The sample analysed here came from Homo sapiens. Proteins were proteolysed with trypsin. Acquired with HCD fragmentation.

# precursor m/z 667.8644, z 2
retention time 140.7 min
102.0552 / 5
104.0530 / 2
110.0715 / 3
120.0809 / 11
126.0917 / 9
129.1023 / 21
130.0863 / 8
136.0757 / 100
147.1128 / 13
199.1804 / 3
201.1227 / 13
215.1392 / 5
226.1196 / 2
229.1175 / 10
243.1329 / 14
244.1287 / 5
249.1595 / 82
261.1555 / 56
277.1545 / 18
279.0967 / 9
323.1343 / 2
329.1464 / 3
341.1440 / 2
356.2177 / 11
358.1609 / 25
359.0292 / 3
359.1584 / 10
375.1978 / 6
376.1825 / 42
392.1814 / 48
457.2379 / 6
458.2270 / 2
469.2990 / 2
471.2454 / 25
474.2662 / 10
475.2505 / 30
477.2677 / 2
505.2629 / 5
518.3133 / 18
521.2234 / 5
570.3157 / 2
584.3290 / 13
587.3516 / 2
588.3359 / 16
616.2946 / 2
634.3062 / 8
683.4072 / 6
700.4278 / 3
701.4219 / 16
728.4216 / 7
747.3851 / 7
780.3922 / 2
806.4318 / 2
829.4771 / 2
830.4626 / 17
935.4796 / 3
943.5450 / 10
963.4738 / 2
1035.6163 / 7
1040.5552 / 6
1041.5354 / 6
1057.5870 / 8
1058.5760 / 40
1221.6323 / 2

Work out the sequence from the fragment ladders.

A precursor at m/z 667.8644 with charge 2+ means a neutral mass of 1333.714 Da.

y ions: C-terminus first, starting mass water plus a proton (19.018):
y1 147.1128: +128.0950 = K
y2 261.1555: +114.0427 = N
y3 376.1825: +115.0270 = maybe D
y4 475.2505: +99.0680 = V
y5 588.3359: +113.0854 = L/I
y6 701.4219: +113.0860 = L/I
y7 830.4626: +129.0407 = E
y8 943.5450: +113.0824 = L/I
y9 1058.5760: +115.0310 = D
y10 1221.6323: +163.0563 = Y
Delta mass, final y ion to intact peptide (MH+): 113.09 = L/I

b series, reading in from the N-terminus, initial value a proton (1.007):
b2 277.1545: +276.1472 = a mass that would fit L/I + Y
b3 392.1814: +115.0269 = D
b4 505.2629: +113.0815 = L/I
b5 634.3062: +129.0433 = E
b6 747.3851: +113.0789 = L/I

That gives LYDLELLV<115.0270>NK; these steps do not settle the rest. Each L may be isoleucine.

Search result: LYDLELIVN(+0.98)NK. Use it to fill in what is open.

Gap 115.0270 -> N(+0.98) (115.027)
Total: 1333.713 Da calculated, 1333.714 Da from the precursor.

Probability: 95%
Annotation: 136.0757 immonium Y | 249.1595 a2+ | 261.1555 y2+ | 392.1814 b3+ | 376.1825 y3+ | 1058.5760 y9+ | 475.2505 y4+ | 471.2454 int(DLEL) | 358.1609 int(DLE) | 129.1023 y1-H2O+ | 277.1545 b2+ | 830.4626 y7+ | 588.3359 y5+ | 701.4219 y6+ | 243.1329 int(LE) | 147.1128 y1+ | 201.1227 int(DL-CO) | 356.2177 int(LEL) | 359.1584 y3-NH3+ | 943.5450 y8+ | 229.1175 int(DL) | 279.0967 int(YD) | 130.0863 y1-NH3+ | 634.3062 b5+ | 747.3851 b6+ | 1041.5354 y9-NH3+ | 457.2379 y4-H2O+ | 1040.5552 y9-H2O+ | 215.1392 int(LE-CO) | 505.2629 b4+ | 244.1287 y2-NH3+ | 521.2234 int(YDLE) | 102.0552 immonium E | 329.1464 int(VN(+0.98)N) | 469.2990 int(LELI) | 616.2946 b5-H2O+ | 458.2270 y4-NH3+ | 1221.6323 y10+ | 477.2677 a4+